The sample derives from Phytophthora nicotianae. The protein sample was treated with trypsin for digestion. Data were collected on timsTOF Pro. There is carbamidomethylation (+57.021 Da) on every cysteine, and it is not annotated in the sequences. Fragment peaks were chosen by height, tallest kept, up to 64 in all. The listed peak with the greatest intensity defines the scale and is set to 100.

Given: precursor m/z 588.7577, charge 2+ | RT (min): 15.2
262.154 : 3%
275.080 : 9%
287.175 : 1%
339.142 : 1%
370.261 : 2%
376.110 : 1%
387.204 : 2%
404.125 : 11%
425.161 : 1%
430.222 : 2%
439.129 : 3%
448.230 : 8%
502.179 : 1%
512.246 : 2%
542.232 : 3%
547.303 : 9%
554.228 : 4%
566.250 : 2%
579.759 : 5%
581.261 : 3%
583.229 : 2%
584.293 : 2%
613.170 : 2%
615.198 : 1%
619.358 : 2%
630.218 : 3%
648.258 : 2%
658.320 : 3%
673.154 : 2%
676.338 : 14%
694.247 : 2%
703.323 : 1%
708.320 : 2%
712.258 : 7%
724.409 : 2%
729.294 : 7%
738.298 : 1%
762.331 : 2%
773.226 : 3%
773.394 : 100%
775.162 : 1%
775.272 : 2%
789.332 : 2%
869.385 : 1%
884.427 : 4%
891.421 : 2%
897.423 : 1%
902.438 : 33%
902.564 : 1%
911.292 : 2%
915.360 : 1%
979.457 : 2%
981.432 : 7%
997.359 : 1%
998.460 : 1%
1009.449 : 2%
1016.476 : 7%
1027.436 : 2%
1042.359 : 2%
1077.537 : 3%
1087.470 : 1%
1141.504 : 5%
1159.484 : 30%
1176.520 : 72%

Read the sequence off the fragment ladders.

The uncharged mass of the precursor at m/z 588.7577 (2+) is 1175.501 Da.

y series from the C-terminal end, starting value H2O + H+ (19.018):
y2 262.154: +243.136 = perhaps D + K, or R + S (order unknown)
y3 448.230: +186.076 = W
y4 547.303: +99.073 = V
y5 676.338: +129.035 = E
y6 773.394: +97.056 = P
y7 902.438: +129.044 = E
y8 1016.476: +114.038 = N
MH+ minus the last y ion: 160.03 = C(+57.02)

The b ladder begins at 1.007 (a proton) and is read from the N-terminus:
b2 275.080: +274.073 = perhaps C(+57.02) + N (order unknown)
b3 404.125: +129.045 = E
b5 630.218: +226.093 = perhaps E + P (order unknown)
b6 729.294: +99.076 = V
b7 915.360: +186.066 = W
Delta mass, final b ion to full peptide (MH+ minus water): 243.14 = perhaps D + K, or R + S (order unknown)

From these steps alone: CNEPEVW{243.136}.

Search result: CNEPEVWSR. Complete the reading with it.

243.136 = SR (calculated 243.133)
Its calculated mass is 1175.503 Da, and the precursor gives 1175.501.

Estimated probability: 0.99
Matched peaks:
773.394 y6
902.438 y7
676.338 y5
404.125 b3
547.303 y4
275.080 b2
448.230 y3
712.258 b6-NH3
1016.476 y8
729.294 b6
579.759 p-H2O^2
884.427 y7-H2O
262.154 y2
630.218 b5
658.320 y5-H2O
387.204 y6^2
430.222 y3-H2O
915.360 b7
998.460 y8-H2O